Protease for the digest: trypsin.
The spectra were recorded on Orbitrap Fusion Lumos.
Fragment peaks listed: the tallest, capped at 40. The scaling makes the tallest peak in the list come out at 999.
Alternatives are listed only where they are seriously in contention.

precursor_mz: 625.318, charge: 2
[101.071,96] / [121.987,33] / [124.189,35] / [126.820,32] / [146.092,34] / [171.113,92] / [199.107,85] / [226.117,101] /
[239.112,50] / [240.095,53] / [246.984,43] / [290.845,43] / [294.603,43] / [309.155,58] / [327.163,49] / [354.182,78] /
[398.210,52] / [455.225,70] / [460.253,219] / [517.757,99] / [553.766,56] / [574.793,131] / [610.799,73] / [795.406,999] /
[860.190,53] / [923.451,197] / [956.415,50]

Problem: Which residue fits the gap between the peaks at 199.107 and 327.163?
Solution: Spacing 128.056 -> glutamine (Q), residue mass 128.059.

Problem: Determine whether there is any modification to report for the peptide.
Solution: None.

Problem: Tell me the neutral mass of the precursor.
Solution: The neutral mass is 1248.621 Da, from (m/z − 1.00728) × 2.

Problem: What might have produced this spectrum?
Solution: TPQQPTHPSTR
Reliability: very strong

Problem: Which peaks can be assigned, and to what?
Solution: y7 (795.406), y4 (460.253), y10++ (574.793), int(PQ) (226.117), y9-NH3++ (517.757), immonium Q (101.071), a2 (171.113), b2 (199.107), b4 (455.225), b3-H2O (309.155), y7++ (398.210), int(TH) (239.112), b3 (327.163)

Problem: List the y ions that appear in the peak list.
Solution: y4, y7 and y10.

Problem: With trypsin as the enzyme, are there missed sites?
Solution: None were missed.

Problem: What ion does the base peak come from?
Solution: The signal at m/z 795.406 is annotated y7: the last 7 residues (PTHPSTR), charge 1+.

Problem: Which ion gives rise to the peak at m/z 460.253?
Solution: The signal at m/z 460.253 is annotated y4: the last 4 residues (PSTR), charge 1+.